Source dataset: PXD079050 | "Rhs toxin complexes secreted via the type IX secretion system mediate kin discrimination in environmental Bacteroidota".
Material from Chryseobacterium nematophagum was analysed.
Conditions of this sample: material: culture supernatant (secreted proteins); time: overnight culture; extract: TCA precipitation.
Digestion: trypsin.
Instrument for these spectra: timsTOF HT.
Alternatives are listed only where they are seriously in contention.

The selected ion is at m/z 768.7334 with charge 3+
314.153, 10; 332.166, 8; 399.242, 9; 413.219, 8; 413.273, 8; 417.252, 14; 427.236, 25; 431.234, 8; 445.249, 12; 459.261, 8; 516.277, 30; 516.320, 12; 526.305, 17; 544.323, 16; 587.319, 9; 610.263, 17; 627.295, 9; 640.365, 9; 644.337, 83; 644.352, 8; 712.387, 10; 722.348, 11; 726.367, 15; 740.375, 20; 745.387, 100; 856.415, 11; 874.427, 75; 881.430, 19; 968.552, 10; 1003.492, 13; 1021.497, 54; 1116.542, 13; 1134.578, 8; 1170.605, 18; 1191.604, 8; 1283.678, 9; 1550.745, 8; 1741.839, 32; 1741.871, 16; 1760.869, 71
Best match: MLSIVPLMNGGGLFETGAGGSAPK 99%
Modifications: none
Molecular formula: C101H166N26O31S2
Monoisotopic mass: 2303.1654 Da
Matched intensity: 73%
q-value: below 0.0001
Measured neutral mass: 2303.178 Da
Fragment annotation:
- 314.153: b3-H2O
- 332.166: b3
- 417.252: a4
- 427.236: b4-H2O
- 445.249: b4
- 459.261: y5
- 516.277: y6
- 516.320: a5
- 526.305: b5-H2O
- 544.323: b5
- 587.319: y7
- 644.337: y8
- 745.387: y9
- 856.415: y10-H2O
- 874.427: y10
- 1003.492: y11-H2O
- 1021.497: y11
- 1134.578: y12
- 1170.605: b12
- 1191.604: y13
- 1283.678: b13
- 1550.745: y17
- 1760.869: y19